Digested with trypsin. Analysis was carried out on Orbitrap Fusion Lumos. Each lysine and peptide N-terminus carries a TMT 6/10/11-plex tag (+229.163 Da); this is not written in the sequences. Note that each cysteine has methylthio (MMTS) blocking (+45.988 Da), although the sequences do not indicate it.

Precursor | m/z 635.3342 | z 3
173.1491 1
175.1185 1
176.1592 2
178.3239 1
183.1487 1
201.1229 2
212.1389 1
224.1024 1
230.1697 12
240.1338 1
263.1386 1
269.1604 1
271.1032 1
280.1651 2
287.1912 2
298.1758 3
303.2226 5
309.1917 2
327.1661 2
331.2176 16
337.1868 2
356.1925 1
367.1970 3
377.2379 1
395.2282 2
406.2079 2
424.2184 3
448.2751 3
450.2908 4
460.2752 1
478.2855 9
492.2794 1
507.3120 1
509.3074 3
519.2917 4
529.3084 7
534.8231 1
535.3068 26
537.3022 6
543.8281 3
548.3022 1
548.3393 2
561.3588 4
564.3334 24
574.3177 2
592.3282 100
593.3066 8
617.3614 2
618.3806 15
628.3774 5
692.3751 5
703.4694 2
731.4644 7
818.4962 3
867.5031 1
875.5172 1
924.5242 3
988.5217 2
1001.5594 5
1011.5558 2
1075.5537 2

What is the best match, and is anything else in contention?
FALGLSGGS(ph)LVSM(ox)LAR [high]

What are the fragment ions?
| m/z | ion |
|---|---|
| 175.1185 | y1 |
| 230.1697 | tag ion |
| 377.2379 | b1 |
| 448.2751 | b2 |
| 529.3084 | y5-CH4SO |
| 561.3588 | b3 |
| 593.3066 | y5 |
| 618.3806 | b4 |
| 628.3774 | y6-CH4SO |
| 692.3751 | y6 |
| 703.4694 | a5 |
| 731.4644 | b5 |
| 818.4962 | b6 |
| 875.5172 | b7 |
| 988.5217 | y10-H3PO4 |
| 1001.5594 | b9-H3PO4 |
| 1075.5537 | y11-H3PO4 |

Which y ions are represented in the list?
y1, y5 and y6.